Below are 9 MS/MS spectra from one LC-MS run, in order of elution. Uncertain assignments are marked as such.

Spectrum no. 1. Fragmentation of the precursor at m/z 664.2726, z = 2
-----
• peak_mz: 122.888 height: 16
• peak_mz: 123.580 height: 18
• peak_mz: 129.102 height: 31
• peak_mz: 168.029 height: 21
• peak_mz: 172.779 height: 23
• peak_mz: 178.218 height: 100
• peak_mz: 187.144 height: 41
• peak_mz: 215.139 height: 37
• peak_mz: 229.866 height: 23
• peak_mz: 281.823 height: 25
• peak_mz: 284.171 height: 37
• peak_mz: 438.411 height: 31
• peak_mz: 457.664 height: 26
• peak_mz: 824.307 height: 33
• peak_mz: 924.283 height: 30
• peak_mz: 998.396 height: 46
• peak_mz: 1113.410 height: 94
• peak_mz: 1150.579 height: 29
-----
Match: LTDSSC(cam)C(cam)GYHK
Match probability: 0.90
PTMs: carbamidomethylation on C6 and carbamidomethylation on C7
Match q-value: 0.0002
Protein match: Protein sel-1 homolog 3 (SEL1L3, Q68CR1)
Specificity: one end was not made by the enzyme
Stretches of unproven order: L1-T2, S4-C7, G8-Y9, H10-K11
Explained peaks:
y1-H2O	129.10
a2	187.14
b2	215.14
y2	284.17
b7	824.31
y8	998.40
y9	1113.41

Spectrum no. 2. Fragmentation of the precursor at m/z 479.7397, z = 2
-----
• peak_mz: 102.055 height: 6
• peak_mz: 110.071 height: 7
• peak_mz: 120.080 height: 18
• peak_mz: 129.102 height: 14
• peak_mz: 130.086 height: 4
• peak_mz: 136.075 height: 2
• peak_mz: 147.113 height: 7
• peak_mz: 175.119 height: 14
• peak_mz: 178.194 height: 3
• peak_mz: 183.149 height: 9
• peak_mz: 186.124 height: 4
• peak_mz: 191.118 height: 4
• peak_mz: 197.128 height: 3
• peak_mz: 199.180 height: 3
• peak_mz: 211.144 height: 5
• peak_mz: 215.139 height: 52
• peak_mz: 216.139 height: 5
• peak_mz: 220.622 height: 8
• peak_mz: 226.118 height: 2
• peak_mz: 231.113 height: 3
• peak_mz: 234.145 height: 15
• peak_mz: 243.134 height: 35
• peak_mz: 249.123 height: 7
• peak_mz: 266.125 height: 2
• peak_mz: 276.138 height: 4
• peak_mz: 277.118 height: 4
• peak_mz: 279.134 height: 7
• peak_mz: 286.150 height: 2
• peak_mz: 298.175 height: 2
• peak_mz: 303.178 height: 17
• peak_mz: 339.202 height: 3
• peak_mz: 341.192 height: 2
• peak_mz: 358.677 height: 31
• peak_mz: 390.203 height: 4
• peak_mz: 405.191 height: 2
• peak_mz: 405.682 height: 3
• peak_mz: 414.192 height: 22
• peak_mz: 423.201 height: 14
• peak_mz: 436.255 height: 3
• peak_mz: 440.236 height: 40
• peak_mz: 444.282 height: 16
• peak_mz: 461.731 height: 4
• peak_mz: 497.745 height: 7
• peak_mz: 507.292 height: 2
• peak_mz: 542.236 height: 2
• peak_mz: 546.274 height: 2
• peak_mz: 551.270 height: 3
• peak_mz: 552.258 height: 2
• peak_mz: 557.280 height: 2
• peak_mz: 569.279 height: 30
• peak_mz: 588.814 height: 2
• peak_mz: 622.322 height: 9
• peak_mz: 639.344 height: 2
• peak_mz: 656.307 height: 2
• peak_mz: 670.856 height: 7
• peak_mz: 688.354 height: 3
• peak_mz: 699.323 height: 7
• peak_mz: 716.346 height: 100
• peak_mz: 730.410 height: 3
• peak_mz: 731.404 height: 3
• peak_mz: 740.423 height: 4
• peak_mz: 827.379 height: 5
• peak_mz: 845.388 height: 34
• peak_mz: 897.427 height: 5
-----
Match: LEFEHQR
Match probability: 0.99
PTMs: none
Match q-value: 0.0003
Protein match: Neutral alpha-glucosidase AB (GANAB, Q14697)
Specificity: one end was not made by the enzyme
Stretches of unproven order: none
Explained peaks:
immonium E	102.06
immonium H	110.07
immonium F	120.08
y1	175.12
a2	215.14
b2	243.13
int(EF-CO)	249.12
int(HQ)	266.13
y4-H2O^2+	276.14
int(EF)	277.12
y2-NH3	286.15
y2	303.18
y5^2+	358.68
b3	390.20
y6-H2O^2+	414.19
y6^2+	423.20
y3	440.24
int(FEHQ)	542.24
y4-H2O	551.27
y4-NH3	552.26
y4	569.28
b5	656.31
y5-NH3	699.32
y5	716.35
y6-H2O	827.38
y6	845.39

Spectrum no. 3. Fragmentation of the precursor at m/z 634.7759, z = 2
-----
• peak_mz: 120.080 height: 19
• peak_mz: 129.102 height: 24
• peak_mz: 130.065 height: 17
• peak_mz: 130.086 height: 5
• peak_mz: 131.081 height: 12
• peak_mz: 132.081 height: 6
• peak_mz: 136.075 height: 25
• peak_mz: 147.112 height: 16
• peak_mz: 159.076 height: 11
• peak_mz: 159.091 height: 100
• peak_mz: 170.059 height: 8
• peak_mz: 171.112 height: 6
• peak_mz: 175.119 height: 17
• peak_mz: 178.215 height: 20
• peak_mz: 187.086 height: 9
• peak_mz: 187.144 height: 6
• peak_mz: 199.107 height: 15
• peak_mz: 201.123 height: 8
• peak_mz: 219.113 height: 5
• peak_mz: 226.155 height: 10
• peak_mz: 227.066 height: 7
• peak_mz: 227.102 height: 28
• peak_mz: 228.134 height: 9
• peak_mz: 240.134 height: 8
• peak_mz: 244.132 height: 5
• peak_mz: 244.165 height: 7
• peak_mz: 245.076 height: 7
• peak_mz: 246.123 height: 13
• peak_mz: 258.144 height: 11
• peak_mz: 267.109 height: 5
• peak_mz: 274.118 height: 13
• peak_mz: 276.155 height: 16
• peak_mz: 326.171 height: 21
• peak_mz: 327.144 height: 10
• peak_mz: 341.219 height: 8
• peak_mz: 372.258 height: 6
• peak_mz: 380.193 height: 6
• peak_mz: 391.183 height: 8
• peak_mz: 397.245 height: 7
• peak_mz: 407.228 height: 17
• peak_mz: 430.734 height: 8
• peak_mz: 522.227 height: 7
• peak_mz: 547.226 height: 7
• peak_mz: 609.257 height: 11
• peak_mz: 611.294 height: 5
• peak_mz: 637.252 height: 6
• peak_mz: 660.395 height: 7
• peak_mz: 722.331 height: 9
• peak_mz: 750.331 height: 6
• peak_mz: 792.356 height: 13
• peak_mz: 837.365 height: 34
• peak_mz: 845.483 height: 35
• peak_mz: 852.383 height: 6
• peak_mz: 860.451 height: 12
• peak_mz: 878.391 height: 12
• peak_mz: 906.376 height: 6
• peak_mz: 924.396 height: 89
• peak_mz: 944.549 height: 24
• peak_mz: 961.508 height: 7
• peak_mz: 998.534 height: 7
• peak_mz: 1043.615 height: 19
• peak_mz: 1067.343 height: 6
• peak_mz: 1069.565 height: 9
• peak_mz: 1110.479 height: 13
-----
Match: ASWSSLS(fo)MDEK
Match probability: 0.60
Lower-ranked matches: ASWSS(fo)LSMDEK, probability 0.30
Protein match: Cytochrome c oxidase subunit 4 isoform 1, mitochondrial (COX4I1, P13073)
Explained peaks (best match):
y1-H2O	129.10
y1-NH3	130.09
a2	131.08
y1	147.11
b2	159.08
immonium W	159.09
y2-H2O	258.14
y2	276.16
b3-H2O	327.14
y3	391.18
y4	522.23
y9-NH3^2+	547.23
y5	637.25
y6	750.33
y7	837.37
y8-H2O	906.38
y8	924.40
y9	1110.48

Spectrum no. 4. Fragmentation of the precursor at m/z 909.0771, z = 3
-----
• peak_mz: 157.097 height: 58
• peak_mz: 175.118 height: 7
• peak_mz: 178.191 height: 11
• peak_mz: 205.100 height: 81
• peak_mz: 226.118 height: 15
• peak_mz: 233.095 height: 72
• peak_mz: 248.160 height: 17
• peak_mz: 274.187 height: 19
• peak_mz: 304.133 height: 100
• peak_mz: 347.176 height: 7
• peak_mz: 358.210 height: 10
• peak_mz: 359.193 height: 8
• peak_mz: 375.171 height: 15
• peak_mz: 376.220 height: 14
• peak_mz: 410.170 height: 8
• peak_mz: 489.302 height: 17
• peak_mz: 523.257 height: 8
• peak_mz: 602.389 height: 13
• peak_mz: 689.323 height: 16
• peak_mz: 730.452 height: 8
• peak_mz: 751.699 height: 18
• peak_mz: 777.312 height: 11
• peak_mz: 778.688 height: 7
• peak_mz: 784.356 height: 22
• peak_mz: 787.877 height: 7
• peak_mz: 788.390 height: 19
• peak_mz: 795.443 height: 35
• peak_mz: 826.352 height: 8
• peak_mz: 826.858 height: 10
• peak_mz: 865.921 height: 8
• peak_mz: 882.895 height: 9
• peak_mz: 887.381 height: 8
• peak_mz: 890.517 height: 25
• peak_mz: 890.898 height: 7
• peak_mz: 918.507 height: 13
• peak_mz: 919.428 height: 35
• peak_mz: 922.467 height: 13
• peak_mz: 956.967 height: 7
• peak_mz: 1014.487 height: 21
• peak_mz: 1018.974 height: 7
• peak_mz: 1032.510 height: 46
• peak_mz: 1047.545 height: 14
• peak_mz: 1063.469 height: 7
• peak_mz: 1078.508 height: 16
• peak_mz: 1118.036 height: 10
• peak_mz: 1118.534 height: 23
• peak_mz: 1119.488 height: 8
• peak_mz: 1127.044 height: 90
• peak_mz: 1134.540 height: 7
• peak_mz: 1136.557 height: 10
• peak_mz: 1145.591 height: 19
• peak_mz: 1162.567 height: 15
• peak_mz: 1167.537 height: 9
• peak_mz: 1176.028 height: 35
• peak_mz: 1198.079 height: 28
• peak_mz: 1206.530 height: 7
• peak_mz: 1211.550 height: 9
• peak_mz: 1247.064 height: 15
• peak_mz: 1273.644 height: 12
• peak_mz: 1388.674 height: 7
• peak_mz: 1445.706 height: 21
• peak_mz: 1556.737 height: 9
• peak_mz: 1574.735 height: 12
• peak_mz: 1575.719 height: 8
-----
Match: TMAAPQDS(ph)LRPGEEDEGMQLLQTK
Match probability: 0.98
PTMs: phosphorylation on S8
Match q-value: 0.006
Protein match: Receptor for retinol uptake STRA6 (STRA6, Q9BX79)
Stretches of unproven order: T1-M2, P5-Q6, D7-S8, P11-E14, G17-M18, T23-K24
Explained peaks:
a2	205.10
int(PQ)	226.12
b2	233.10
y2	248.16
b3	304.13
a4	347.18
y3-H2O	358.21
y3-NH3	359.19
b4	375.17
y3	376.22
y4	489.30
y5	602.39
y6	730.45
y14^2+	787.88
y15^2+	865.92
y8	918.51
y16^2+	922.47
y17-H3PO4^2+	956.97
y18-H3PO4^2+	1014.49
y9	1047.55
y18^2+	1063.47
y19-H3PO4^2+	1078.51
y20-H3PO4^2+	1127.04
y10	1162.57
y20-NH3^2+	1167.54
y20^2+	1176.03
y22-H3PO4^2+	1198.08
y21^2+	1211.55
y22^2+	1247.06
y14-H2O	1556.74
y14	1574.74

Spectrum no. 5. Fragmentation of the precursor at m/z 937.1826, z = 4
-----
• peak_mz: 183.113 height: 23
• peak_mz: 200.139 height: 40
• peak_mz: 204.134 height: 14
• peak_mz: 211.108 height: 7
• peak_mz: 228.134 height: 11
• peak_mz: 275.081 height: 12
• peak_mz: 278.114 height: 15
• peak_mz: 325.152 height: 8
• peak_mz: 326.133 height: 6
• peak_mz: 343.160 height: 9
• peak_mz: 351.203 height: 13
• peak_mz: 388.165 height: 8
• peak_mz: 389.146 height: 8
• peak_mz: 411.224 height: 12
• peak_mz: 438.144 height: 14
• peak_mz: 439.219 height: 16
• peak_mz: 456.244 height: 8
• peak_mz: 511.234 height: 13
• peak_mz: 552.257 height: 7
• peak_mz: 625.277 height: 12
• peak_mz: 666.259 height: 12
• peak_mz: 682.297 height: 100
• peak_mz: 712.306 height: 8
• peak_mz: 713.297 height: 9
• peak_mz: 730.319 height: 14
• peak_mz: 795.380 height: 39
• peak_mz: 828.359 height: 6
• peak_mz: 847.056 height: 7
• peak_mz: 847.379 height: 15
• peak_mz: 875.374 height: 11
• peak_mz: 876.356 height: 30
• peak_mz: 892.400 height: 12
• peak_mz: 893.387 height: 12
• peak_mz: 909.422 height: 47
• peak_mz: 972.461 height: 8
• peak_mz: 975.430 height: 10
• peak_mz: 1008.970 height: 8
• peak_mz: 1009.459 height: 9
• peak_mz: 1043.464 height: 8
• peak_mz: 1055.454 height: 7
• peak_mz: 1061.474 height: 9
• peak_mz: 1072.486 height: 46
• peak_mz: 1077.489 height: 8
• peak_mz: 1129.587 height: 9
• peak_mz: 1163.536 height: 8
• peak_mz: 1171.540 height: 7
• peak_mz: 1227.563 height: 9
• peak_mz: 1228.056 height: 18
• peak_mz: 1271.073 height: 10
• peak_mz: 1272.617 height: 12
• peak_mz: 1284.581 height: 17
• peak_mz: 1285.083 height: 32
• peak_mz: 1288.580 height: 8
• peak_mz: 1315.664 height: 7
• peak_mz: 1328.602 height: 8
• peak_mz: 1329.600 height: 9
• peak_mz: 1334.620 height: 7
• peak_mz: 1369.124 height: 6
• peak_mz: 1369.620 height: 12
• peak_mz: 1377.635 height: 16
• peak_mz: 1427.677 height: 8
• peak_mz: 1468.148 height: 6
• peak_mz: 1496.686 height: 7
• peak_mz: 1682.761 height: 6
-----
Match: QVDLC(cam)NYVSVNGATAHPHIEND(-h2o)GTVYNIGNC(cam)FGK
Match probability: 0.50
Lower-ranked matches: QVDLC(cam)NYVSVNGATAHPHIENDGT(-h2o)VYNIGNC(cam)FGK, probability 0.25; QVDLC(cam)NYVSVNGATAHPHIE(-h2o)NDGTVYNIGNC(cam)FGK, probability 0.10
Protein match: Retinoid isomerohydrolase (RPE65, Q16518)
Explained peaks (best match):
a2	200.14
y2	204.13
b2-NH3	211.11
b2	228.13
int(C(cam)N)	275.08
int(NY)	278.11
b3-H2O	325.15
b3-NH3	326.13
b3	343.16
y3	351.20
int(LC(cam)N)	388.17
int(DLC(cam))	389.15
int(C(cam)NY)	438.14
b4-NH3	439.22
b4	456.24
y4	511.23
y5	625.28
y6	682.30
b6-H2O	712.31
b6-NH3	713.30
b6	730.32
y7	795.38
b7-H2O	875.37
b7-NH3	876.36
y8-NH3	892.40
b7	893.39
y8	909.42
b8-NH3	975.43
y18^2+	1008.97
y9-NH3	1055.45
b9-H2O	1061.47
y9	1072.49
y19^2+	1077.49
y21^2+	1163.54
y23^2+	1227.56
y23^2+ iso1	1228.06
y24^2+	1284.58
y24^2+ iso1	1285.08
b25-H2O^2+	1328.60
y26-NH3^2+	1369.12
y26-NH3^2+ iso1	1369.62
y26^2+	1377.64

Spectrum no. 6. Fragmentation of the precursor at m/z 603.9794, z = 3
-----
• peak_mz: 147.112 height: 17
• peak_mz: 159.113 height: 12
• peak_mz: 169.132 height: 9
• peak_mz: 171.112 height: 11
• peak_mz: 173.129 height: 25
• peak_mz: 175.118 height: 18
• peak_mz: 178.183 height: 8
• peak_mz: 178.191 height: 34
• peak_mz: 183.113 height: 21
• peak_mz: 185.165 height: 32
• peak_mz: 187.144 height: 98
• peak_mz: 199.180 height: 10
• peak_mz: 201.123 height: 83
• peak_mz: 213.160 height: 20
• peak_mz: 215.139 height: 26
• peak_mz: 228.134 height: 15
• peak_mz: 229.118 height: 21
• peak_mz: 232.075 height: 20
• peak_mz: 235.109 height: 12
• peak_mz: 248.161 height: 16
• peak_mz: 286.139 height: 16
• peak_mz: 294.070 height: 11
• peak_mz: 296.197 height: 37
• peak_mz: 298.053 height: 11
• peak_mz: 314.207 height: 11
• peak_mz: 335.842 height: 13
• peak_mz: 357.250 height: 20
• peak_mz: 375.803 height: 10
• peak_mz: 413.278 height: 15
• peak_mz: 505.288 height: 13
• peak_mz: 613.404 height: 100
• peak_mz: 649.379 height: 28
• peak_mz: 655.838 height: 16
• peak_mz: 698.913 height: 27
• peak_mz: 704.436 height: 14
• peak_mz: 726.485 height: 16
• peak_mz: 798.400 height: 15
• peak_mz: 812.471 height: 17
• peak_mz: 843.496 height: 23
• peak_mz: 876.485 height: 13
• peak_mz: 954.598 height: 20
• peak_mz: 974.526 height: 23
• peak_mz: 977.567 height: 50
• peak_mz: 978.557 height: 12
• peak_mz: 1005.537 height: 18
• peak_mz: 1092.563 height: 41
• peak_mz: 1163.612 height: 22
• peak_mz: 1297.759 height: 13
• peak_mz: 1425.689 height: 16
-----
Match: TIAVDFASED(-h2o)IYDKIK
Match probability: 0.45
Lower-ranked matches: TIAVDFASEDIYD(-h2o)KIK, probability 0.40
Protein match: Very-long-chain 3-oxoacyl-CoA reductase (HSD17B12, Q53GQ0)
Explained peaks (best match):
y1	147.11
a2	187.14
b2	215.14
int(AVD)	286.14
y11^2+	655.84
y14^2+	798.40
y7	876.49
y8	1005.54
y9	1092.56
y10	1163.61
y12	1425.69

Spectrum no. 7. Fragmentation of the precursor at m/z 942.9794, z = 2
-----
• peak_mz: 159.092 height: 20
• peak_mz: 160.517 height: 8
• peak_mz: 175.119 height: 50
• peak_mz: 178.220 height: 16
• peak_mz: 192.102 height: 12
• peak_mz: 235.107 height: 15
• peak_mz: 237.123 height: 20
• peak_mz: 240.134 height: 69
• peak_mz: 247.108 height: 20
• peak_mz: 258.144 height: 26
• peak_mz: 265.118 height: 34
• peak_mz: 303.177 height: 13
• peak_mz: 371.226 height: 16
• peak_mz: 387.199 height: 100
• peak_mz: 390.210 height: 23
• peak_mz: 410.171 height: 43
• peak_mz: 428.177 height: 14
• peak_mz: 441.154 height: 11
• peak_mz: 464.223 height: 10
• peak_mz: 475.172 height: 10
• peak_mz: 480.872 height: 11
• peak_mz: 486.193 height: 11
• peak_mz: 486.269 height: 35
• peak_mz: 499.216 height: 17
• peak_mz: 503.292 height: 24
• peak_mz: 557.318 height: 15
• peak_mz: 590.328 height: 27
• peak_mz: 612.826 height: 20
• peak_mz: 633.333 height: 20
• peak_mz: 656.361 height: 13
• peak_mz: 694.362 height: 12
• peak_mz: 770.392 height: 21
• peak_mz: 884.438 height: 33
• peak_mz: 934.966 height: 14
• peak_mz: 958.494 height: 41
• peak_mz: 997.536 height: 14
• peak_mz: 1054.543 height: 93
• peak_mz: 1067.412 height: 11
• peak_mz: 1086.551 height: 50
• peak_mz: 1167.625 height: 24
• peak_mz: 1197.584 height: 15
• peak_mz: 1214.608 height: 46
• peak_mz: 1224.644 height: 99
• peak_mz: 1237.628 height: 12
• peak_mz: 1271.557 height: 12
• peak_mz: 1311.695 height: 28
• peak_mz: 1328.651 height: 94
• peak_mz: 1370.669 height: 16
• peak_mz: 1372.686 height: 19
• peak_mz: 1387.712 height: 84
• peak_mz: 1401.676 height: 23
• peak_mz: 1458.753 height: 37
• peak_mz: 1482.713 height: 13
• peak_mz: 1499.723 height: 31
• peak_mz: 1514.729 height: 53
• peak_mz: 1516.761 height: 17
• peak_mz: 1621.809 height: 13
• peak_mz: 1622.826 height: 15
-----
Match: GSLLWNQQD(-h2o)GTLSLSQR
Match probability: 0.55
Lower-ranked matches: GSLLWNQQDGT(-h2o)LSLSQR, probability 0.35
Protein match: ER membrane protein complex subunit 10 (EMC10, Q5UCC4)
Explained peaks (best match):
immonium W	159.09
y1	175.12
b3-H2O	240.13
b3	258.14
y2	303.18
b4	371.23
y3	390.21
y4-NH3	486.27
y4	503.29
y5	590.33
y9	958.49
y10	1086.55
y11-NH3	1197.58
y11	1214.61
y12	1328.65
y13	1514.73

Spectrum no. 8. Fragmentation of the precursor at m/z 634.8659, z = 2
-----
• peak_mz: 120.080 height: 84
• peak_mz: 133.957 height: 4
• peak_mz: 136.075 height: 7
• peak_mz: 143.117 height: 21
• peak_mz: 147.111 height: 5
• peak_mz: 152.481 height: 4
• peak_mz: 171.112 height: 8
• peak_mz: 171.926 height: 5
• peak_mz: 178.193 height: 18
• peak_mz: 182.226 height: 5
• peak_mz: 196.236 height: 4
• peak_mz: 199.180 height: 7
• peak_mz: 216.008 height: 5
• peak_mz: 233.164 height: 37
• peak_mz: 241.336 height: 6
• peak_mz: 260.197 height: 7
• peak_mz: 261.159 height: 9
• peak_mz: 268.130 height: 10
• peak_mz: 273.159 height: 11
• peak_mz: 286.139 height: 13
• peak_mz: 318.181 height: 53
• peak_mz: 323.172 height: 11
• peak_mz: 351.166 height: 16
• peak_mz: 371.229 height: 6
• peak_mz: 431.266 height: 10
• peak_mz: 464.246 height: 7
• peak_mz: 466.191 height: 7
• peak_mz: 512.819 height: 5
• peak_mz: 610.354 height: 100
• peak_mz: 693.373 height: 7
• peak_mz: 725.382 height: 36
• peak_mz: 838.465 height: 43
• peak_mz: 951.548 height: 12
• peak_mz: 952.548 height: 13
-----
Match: GLFIIDPN(-nh3)GVIK
Match probability: 0.70
Explained peaks:
immonium F	120.08
a2	143.12
y1	147.11
b2	171.11
int(LF-CO)	233.16
y2	260.20
int(LF)	261.16
b3	318.18
int(PN(-nh3)GV)	351.17
b4	431.27
int(PN(-nh3)GVI)	464.25
y6	610.35
y7	725.38
y8	838.47
y9	951.55
y9 iso1	952.55

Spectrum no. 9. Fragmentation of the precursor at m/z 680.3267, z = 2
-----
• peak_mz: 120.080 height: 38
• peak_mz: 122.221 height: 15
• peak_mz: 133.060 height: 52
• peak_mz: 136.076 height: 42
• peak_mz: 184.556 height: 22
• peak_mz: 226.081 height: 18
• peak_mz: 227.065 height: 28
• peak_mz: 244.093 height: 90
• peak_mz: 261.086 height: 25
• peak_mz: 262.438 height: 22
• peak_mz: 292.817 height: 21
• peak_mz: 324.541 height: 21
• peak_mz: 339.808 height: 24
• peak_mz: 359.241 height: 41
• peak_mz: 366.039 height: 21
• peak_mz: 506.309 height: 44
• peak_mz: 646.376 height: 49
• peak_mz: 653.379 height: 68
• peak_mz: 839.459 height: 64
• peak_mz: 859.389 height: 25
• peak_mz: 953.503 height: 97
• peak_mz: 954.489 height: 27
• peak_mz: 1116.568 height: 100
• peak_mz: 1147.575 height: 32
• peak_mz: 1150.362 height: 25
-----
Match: DQYNWFFLAR
Match probability: 0.99
PTMs: none
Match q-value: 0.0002
Protein match: C1GALT1-specific chaperone 1 (C1GALT1C1, Q96EU7)
Stretches of unproven order: D1-Q2, L8-R10
Explained peaks:
immonium F	120.08
immonium Y	136.08
b2-H2O	226.08
b2-NH3	227.07
b2	244.09
y3	359.24
y4	506.31
y5	653.38
y6	839.46
y7	953.50
y8	1116.57

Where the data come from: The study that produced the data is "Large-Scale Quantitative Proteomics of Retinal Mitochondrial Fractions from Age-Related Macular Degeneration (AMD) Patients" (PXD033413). Organism: Homo sapiens. The sample: material: retinal pigment epithelium, organelle-enriched fraction; clinical group: no AMD (Minnesota Grading System stage 1). The digest was prepared with trypsin. Measured on Orbitrap Fusion Lumos.